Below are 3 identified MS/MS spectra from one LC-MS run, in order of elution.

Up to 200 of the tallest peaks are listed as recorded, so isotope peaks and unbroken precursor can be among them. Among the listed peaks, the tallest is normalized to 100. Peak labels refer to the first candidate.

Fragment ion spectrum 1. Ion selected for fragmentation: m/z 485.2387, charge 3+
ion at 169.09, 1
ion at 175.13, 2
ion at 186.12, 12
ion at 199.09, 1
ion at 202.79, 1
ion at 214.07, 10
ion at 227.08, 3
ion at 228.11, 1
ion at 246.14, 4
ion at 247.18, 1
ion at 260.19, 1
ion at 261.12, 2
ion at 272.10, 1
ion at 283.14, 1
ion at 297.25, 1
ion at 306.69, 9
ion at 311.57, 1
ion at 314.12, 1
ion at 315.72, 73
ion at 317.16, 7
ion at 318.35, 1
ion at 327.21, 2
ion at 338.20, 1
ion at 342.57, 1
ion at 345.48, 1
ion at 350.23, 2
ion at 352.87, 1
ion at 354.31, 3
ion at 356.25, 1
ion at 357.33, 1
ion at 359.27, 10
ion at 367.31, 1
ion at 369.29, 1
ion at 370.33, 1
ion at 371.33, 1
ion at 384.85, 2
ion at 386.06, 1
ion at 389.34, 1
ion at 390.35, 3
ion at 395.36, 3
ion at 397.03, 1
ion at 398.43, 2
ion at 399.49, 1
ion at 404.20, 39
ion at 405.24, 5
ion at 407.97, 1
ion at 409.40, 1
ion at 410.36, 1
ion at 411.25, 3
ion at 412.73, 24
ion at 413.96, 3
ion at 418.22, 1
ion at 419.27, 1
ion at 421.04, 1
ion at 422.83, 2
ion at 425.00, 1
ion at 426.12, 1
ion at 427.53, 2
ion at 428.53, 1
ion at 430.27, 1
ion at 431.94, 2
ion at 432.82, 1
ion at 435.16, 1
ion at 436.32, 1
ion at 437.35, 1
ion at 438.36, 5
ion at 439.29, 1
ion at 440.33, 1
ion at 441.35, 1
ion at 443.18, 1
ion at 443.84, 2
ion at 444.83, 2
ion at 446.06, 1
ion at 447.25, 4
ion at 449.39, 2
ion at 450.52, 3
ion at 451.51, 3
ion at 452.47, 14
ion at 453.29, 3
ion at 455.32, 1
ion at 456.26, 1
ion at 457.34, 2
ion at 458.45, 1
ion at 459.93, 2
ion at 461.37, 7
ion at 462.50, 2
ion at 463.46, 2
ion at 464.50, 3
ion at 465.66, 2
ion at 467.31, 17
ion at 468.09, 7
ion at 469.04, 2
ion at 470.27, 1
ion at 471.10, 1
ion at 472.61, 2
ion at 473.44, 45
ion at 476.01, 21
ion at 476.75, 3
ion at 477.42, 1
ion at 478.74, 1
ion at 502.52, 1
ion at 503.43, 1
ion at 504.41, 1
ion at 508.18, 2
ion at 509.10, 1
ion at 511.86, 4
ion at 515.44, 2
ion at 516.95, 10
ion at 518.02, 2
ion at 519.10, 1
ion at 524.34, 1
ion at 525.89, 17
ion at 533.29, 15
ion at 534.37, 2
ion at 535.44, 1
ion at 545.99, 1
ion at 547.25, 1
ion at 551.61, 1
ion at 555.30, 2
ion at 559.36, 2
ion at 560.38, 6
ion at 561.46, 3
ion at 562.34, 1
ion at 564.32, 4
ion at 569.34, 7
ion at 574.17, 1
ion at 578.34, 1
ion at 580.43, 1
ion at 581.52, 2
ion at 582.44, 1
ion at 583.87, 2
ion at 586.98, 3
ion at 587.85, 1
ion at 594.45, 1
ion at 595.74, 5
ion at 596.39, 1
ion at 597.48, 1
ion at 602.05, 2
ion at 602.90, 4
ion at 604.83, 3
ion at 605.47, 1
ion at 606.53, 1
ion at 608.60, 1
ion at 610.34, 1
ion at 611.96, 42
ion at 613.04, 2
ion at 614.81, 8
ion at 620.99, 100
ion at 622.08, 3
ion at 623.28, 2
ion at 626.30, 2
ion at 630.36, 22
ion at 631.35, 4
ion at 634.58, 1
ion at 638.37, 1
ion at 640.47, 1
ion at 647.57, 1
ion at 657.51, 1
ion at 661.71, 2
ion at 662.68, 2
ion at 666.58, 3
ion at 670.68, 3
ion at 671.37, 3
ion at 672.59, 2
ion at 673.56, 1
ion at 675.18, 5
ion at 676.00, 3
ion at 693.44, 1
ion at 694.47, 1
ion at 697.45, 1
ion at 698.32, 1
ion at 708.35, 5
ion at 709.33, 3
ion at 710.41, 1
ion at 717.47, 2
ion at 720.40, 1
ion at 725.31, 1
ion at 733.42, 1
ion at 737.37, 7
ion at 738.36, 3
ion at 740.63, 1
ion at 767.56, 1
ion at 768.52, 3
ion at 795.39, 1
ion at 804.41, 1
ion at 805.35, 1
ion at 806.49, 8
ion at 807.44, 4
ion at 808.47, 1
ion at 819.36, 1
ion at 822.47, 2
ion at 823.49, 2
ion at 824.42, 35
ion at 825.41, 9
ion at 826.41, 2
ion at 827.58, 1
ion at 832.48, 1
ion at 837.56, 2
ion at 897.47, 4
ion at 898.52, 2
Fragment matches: a2+ (186.12), b2+ (214.07), y2+ (246.14), y6++ (315.72), y3+ (317.16), y7++ (359.27), y4+ (404.20), y4+ 13C (405.24), b8++ (412.73), b9-H2O++ (452.47), b10-H2O++ (516.95), b10++ (525.89), y5+ (533.29), y5+ 13C (534.37), y11++ (564.32), b12++ (604.83), y12-H2O++ (611.96), y12++ (620.99), y6+ (630.36), b7+ (737.37), b7+ 13C (738.36), b8+ (824.42), b8+ 13C (825.41)
Peptide: NVIHASDSPESAAR
Confidence: very strong, 99%

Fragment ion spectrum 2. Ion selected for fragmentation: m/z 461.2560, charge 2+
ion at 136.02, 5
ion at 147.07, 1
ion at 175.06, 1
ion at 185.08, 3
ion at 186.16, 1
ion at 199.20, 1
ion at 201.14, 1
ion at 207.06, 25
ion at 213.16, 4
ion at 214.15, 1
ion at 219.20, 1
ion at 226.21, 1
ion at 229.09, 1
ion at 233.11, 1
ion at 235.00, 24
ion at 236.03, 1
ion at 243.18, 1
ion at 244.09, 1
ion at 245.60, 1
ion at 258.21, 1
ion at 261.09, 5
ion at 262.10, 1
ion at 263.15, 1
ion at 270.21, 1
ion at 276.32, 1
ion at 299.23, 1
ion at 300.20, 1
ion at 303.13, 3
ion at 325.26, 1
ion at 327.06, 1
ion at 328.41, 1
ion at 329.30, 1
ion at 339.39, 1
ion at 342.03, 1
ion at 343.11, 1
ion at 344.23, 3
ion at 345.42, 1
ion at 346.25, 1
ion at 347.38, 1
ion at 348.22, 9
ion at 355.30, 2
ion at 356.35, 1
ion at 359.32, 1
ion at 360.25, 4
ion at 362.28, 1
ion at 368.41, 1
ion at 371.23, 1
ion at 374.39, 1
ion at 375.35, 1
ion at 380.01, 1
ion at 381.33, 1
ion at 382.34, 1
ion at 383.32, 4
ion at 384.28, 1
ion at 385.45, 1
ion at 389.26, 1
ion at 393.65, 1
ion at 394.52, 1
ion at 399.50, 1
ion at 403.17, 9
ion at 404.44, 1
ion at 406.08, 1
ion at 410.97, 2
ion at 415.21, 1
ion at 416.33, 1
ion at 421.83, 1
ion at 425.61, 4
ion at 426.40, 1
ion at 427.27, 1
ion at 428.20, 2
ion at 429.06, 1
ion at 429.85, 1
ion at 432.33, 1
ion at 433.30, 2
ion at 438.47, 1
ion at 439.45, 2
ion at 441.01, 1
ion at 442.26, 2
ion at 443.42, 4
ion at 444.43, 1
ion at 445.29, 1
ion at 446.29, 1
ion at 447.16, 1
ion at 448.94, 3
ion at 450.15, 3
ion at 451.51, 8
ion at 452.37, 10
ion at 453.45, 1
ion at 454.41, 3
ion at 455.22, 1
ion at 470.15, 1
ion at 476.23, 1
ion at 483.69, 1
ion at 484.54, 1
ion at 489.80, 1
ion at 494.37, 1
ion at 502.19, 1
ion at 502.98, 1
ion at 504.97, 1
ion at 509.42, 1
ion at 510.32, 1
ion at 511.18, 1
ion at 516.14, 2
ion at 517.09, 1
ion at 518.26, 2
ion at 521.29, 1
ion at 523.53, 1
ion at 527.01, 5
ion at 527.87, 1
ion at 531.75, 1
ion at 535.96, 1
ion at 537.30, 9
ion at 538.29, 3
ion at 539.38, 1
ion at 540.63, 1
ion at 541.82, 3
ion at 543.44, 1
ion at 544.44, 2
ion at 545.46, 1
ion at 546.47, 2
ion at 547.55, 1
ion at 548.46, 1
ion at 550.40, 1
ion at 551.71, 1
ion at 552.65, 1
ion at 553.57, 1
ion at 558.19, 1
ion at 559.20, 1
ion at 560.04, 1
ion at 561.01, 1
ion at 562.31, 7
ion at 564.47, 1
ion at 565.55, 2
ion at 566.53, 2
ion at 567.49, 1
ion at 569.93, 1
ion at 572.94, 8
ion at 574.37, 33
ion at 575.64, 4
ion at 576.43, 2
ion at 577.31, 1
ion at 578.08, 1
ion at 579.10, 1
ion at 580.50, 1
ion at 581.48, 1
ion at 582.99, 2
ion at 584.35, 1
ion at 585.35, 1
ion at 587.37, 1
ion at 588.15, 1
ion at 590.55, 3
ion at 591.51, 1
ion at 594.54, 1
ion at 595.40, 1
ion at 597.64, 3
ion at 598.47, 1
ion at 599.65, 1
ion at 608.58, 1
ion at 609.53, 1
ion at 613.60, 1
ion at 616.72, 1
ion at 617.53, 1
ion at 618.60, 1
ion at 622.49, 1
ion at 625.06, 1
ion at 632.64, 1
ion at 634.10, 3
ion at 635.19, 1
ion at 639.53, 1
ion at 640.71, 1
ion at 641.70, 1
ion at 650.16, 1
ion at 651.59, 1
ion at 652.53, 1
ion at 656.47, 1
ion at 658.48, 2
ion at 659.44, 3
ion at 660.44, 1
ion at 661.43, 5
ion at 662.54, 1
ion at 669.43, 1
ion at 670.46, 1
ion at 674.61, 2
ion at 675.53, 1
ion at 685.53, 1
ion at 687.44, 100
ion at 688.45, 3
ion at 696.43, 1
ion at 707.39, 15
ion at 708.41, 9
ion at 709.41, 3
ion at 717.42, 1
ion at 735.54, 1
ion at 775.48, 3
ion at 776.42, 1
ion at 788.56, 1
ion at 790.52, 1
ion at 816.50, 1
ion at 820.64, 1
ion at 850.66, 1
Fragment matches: Imm-Y (136.02), a2+ (207.06), b2+ (235.00), y2+ (261.09), y6++ (344.23), b3+ (348.22), y3+ (360.25), precursor-H2O++ (452.37), b5+ (562.31), y5+ (574.37), b6+ (661.43), b6+ 13C (662.54), y6+ (687.44), y6+ 13C (688.45), b7+ (775.48), b7+ 13C (776.42)
Peptide: AYLDVVNK
Confidence: very strong, 99%

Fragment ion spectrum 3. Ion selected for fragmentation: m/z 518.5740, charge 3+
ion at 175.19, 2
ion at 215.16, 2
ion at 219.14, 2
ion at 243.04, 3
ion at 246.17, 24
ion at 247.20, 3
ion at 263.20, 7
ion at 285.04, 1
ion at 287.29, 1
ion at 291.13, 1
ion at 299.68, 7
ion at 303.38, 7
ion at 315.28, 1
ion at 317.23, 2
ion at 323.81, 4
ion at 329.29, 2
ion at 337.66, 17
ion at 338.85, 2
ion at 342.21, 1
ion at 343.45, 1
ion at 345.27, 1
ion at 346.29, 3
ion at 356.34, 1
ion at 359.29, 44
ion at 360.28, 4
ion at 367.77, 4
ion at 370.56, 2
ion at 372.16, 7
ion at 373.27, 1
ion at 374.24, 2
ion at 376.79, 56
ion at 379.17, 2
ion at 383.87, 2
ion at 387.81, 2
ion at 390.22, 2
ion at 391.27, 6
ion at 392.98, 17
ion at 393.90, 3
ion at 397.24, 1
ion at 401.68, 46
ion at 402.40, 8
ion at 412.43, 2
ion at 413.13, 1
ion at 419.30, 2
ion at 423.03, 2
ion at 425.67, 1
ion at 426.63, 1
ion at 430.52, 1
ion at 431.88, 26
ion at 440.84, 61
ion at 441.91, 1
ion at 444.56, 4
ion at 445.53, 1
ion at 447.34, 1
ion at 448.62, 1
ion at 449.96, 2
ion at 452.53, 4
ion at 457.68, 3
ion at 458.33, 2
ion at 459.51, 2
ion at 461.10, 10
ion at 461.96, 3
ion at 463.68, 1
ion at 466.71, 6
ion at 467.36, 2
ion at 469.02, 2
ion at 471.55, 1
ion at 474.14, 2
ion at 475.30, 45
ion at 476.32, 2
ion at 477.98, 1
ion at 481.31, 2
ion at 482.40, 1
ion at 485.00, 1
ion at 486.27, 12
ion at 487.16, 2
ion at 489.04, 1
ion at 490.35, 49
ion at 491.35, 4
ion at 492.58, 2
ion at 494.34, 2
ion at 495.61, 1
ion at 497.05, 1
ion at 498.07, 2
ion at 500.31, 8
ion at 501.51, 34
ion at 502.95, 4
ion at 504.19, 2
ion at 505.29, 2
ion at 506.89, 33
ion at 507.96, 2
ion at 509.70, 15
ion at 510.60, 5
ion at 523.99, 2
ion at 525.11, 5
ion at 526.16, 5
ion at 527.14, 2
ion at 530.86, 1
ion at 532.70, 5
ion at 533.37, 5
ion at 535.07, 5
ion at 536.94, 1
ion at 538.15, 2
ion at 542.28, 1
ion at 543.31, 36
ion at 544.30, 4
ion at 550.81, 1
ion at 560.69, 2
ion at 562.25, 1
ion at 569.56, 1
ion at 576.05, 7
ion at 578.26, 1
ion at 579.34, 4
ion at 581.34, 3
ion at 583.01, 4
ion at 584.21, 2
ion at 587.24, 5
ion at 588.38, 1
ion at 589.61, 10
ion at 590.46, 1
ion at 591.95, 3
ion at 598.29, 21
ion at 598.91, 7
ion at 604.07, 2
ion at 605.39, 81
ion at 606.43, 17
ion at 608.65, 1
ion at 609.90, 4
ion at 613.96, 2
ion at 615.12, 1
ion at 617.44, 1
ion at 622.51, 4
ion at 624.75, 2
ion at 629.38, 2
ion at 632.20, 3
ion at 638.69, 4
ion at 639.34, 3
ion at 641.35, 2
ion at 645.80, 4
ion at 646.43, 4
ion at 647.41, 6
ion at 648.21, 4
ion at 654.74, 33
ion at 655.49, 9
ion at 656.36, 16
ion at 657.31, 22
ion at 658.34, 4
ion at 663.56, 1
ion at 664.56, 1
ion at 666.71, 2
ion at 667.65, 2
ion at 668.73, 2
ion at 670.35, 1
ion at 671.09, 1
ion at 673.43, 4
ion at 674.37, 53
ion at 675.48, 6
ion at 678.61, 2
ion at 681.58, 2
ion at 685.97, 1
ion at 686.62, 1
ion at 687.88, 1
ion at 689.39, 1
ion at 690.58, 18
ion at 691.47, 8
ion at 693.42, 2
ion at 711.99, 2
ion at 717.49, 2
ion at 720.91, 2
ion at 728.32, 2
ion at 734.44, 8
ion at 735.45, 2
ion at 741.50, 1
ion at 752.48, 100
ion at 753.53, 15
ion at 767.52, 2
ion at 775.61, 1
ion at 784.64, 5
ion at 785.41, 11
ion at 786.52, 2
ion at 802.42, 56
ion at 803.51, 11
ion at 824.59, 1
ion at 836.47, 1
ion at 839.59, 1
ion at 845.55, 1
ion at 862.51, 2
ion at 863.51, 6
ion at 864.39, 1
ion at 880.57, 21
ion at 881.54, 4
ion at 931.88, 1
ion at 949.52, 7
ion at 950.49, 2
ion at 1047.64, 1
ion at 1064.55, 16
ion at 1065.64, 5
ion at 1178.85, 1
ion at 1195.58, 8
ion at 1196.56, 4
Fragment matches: y1+ (175.19), y2+ (246.17), b6++ (337.66), y3+ (359.29), y3+ 13C (360.28), b3+ (372.16), b3+ 13C (373.27), y6++ (376.79), b7-H2O++ (392.98), b7++ (401.68), y7-H2O++ (431.88), y7++ (440.84), b8++ (475.30), b4+ (486.27), b4+ 13C (487.16), y4+ (490.35), y4+ 13C (491.35), b5+ (543.31), b5+ 13C (544.30), y10++ (591.95), b10++ (598.29), y5+ (605.39), y5+ 13C (606.43), b11++ (654.74), y11++ or b6-H2O+ (656.36), b6-NH3+ (657.31), b6-NH3+ 13C (658.34), b6+ (674.37), b6+ 13C (675.48), b12++ (690.58), y12++ (720.91), y6+ (752.48), y6+ 13C (753.53), b7-NH3+ (785.41), b7-NH3+ 13C (786.52), b7+ (802.42), b7+ 13C (803.51), y7+ (880.57), y7+ 13C (881.54), b8+ (949.52), b8+ 13C (950.49), b9+ (1064.55), b9+ 13C (1065.64), b10+ (1195.58), b10+ 13C (1196.56)
Peptide: LEENGMQFDMLAR
Confidence: very strong, 99%

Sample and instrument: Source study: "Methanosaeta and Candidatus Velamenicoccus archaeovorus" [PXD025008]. Conditions of this sample: run type: fraction series; organism: Methanosaeta and Candidatus Velamenicoccus archaeovorus (enrichment culture); material: cells; medium: methanogenic medium with limonene as carbon source; fraction: gel slice 10. The protease here was trypsin. These are CID spectra acquired on LTQ Orbitrap Velos. Fragments were measured at unit resolution, so match them within 0.5 m/z.